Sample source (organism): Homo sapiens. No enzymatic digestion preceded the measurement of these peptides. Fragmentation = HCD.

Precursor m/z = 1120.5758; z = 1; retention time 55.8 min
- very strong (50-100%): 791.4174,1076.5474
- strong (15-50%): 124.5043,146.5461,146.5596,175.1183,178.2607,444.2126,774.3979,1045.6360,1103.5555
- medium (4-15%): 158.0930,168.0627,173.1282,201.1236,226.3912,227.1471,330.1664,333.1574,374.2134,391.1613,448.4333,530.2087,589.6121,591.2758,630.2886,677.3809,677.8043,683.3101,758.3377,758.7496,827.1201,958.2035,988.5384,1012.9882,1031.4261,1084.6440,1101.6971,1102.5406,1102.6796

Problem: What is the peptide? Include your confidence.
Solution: TVENFGQLGR (very high, 99%)

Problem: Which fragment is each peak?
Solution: 791.4174 y_7+, 1103.5555 p-NH3+, 175.1183 y_1+, 774.3979 y_7-NH3+, 444.2126 b_4+, 201.1236 b_2+, 333.1574 internal FGQ, 677.3809 y_6+, 591.2758 b_5+, 173.1282 a_2+, 758.3377 b_7-H2O+, 391.1613 internal ENF, 630.2886 b_6-H2O+, 330.1664 b_3+

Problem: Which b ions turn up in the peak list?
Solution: b2, b3, b4 and b5.

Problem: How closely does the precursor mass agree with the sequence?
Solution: Calc. m/z 1120.5745, error +1.1 ppm.

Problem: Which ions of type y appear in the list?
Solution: y1, y6 and y7.

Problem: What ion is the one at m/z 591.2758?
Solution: The ion b_5+ accounts for m/z 591.2758: the first 5 residues (TVENF), charge 1+.